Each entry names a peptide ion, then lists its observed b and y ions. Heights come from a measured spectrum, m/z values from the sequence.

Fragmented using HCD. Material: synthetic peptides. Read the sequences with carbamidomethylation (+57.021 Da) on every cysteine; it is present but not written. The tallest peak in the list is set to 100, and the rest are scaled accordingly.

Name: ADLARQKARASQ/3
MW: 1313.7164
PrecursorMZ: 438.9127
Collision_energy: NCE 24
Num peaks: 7
147.076 5 y1
187.071 10 b2
508.291 57 y9++
532.284 10 y5
564.833 38 y10++
584.831 10 b11++
622.347 100 y11++

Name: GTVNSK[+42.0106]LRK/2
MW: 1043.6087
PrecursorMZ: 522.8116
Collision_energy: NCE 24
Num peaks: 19
147.113 16 y1
159.076 16 b2
258.145 6 b3
303.214 13 y2
337.221 1 y5++
372.188 9 b4
394.243 51 y6++
416.298 18 y3
443.777 100 y7++
449.759 10 b8++
459.220 4 b5
494.301 23 y8++
586.404 18 y4
629.325 1 b6
673.436 43 y5
742.409 3 b7
787.478 82 y6
886.547 22 y7
898.510 16 b8

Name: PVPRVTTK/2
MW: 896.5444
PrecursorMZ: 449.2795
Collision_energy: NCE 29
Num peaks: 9
147.113 5 y1
197.128 24 b2
248.160 2 y2
351.219 13 y6++
400.753 2 y7++
650.398 2 b6
701.430 100 y6
751.446 4 b7
800.499 5 y7

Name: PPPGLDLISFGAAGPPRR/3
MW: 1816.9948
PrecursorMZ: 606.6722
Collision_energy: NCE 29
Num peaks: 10
175.119 2 y1
195.113 10 b2
508.275 5 y10++
564.817 5 y11++
621.359 14 y12++
678.873 7 y13++
735.415 2 y14++
763.926 12 y15++
812.452 100 y16++
860.978 24 y17++

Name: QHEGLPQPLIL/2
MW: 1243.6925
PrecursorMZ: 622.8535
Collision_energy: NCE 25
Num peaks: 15
132.102 3 y1
245.186 31 y2
266.125 2 b2
395.167 1 b3
395.696 22 b7++
444.222 69 b8++
455.323 41 y4
500.764 100 b9++
557.306 61 b10++
565.273 25 b5
662.326 4 b6
680.434 10 y6
790.384 82 b7
1000.521 53 b9
1113.605 3 b10

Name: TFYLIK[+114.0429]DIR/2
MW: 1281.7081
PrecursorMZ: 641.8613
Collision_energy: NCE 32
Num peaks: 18
175.119 11 y1
249.123 59 b2
288.203 53 y2
379.730 5 y5++
403.230 12 y3
412.187 37 b3
436.272 4 y6++
517.803 9 y7++
525.271 10 b4
591.338 2 y8++
638.355 1 b5
645.368 55 y4
758.452 75 y5
871.536 75 y6
880.493 1 b6
995.520 1 b7
1034.599 100 y7
1181.668 2 y8

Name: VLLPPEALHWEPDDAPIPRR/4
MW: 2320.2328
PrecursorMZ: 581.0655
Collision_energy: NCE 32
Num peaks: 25
175.119 6 y1
213.160 55 b2
319.708 4 y5++
326.244 5 b3
346.189 2 y9+++
355.227 60 y6++
412.741 14 y7++
428.273 5 y3
518.780 21 y9++
583.302 6 y10++
601.304 2 y15+++
633.655 45 y16+++
638.410 3 y5
666.006 100 y17+++
676.341 12 y11++
703.701 2 y18+++
709.447 5 y6
744.871 13 y12++
801.413 4 y13++
824.474 2 y7
836.931 5 y14++
901.453 4 y15++
949.979 28 y16++
998.505 1 y17++
1036.553 1 y9

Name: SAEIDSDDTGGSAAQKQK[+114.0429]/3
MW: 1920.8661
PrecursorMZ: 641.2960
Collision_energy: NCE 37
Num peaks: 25
131.081 100 y1++
159.076 91 b2
288.119 54 b3
358.706 2 y5++
394.225 1 y6++
401.203 3 b4
494.762 2 y9++
516.230 2 b5
517.309 42 y3
545.286 5 y10++
645.368 21 y4
703.829 2 y13++
716.405 43 y5
718.289 2 b7
761.342 2 y14++
787.442 26 y6
833.316 2 b8
874.474 22 y7
931.496 26 y8
988.517 43 y9
1089.565 17 y10
1204.592 6 y11
1319.619 3 y12
1406.651 3 y13
1521.678 3 y14

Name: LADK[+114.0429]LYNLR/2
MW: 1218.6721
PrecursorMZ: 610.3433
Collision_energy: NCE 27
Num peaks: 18
175.119 21 y1
185.128 22 b2
288.203 16 y2
300.155 11 b3
402.246 42 y3
460.769 22 y6++
518.283 85 y7++
542.293 26 b4
553.801 64 y8++
565.309 100 y4
655.377 31 b5
678.393 96 y5
818.441 13 b6
920.531 27 y6
932.484 13 b7
1035.558 61 y7
1045.568 6 b8
1106.595 20 y8

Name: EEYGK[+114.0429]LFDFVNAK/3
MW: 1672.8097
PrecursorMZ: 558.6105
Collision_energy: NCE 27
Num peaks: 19
147.113 4 y1
218.150 5 y2
259.092 13 b2
289.668 5 y5++
332.193 19 y3
347.182 2 y6++
420.716 13 y7++
431.261 24 y4
477.258 4 y8++
578.330 46 y5
598.327 8 y9++
626.838 12 y10++
693.357 100 y6
708.370 23 y11++
721.315 3 b5
772.891 1 y12++
834.399 4 b6
840.425 50 y7
953.509 14 y8

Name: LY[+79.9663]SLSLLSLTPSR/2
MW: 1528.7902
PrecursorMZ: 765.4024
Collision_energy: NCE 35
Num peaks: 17
175.119 13 y1
262.151 3 y2
357.121 85 b2
359.204 47 y3
444.153 67 b3
460.251 32 y4
557.237 11 b4
573.336 20 y5
644.269 5 b5
660.367 86 y6
757.353 3 b6
773.452 85 y7
886.536 51 y8
973.568 100 y9
1086.652 26 y10
1173.684 70 y11
1416.713 9 y12

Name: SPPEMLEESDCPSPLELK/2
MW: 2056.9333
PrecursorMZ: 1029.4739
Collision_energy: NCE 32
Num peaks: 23
147.113 65 y1
185.092 82 b2
260.197 47 y2
282.145 35 b3
389.239 24 y3
411.187 65 b4
542.228 41 b5
599.376 100 y5
655.312 41 b6
783.461 71 y7
784.355 18 b7
913.397 35 b8
937.432 18 y16++
943.492 53 y8
985.958 65 y17++
1058.519 24 y9
1145.551 59 y10
1274.593 71 y11
1403.636 100 y12
1516.720 29 y13
1647.760 18 y14
1776.803 18 y15
1873.856 41 y16

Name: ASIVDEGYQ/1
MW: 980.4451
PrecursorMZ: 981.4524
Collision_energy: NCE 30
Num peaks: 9
147.076 100 y1
272.160 66 b3
310.140 66 y2
367.161 21 y3
371.229 36 b4
486.256 20 b5
496.204 14 y4
611.231 16 y5
672.320 12 b7

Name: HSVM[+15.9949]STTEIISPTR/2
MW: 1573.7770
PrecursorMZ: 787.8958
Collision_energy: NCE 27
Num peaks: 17
175.119 10 y1
225.098 100 b2
324.167 25 b3
373.219 11 y3
460.251 29 y4
471.202 15 b4
573.336 15 y5
686.420 20 y6
815.462 13 y7
889.372 15 b8
916.510 16 y8
1002.456 18 b9
1017.557 17 y9
1104.589 32 y10
1251.625 28 y11
1350.693 49 y12
1437.725 38 y13